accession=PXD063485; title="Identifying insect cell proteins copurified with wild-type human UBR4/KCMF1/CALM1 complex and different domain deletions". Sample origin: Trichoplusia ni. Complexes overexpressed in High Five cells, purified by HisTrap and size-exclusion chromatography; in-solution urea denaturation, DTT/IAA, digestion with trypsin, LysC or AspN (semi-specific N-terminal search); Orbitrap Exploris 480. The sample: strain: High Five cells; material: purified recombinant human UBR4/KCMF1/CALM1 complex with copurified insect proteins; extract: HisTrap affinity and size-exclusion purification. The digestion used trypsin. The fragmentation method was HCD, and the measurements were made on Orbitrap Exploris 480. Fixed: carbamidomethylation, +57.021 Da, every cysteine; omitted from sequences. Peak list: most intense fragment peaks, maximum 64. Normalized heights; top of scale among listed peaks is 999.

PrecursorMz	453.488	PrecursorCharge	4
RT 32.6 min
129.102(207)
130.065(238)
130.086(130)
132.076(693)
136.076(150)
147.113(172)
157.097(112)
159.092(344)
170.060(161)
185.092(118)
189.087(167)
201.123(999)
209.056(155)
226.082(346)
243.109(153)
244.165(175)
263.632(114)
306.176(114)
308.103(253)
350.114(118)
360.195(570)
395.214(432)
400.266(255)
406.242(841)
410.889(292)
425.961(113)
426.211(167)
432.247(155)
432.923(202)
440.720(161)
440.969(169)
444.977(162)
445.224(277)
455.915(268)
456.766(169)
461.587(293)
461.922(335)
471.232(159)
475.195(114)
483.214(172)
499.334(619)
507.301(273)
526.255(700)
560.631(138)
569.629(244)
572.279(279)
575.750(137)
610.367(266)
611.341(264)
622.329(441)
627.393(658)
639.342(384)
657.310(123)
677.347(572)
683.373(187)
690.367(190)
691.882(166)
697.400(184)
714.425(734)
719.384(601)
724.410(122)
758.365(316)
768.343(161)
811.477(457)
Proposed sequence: NQWQRGETPSQVRPK
Confidence: 0.99
PTMs: none; Theoretical neutral mass: 1809.9234 Da; Intensity explained: 36%; Protein: Titin isoform X1 (LOC113495447, A0A7E5VNR1); Observed mass: 1809.923 Da; Order not shown by the fragments: N1-Q2, Q4-E7
Peak labels:
406.242  y7++
714.425  y6
627.393  y5
499.334  y4
811.477  y7
226.082  b2-NH3
159.092  immonium W
461.922  y12+++ iso1
461.587  y12+++
610.367  y5-NH3
400.266  y3
129.102  y1-H2O
697.400  y6-NH3
244.165  y2
147.113  y1
456.766  y8++
691.882  y12++
471.232  QRGE internal
243.109  b2
130.086  y1-NH3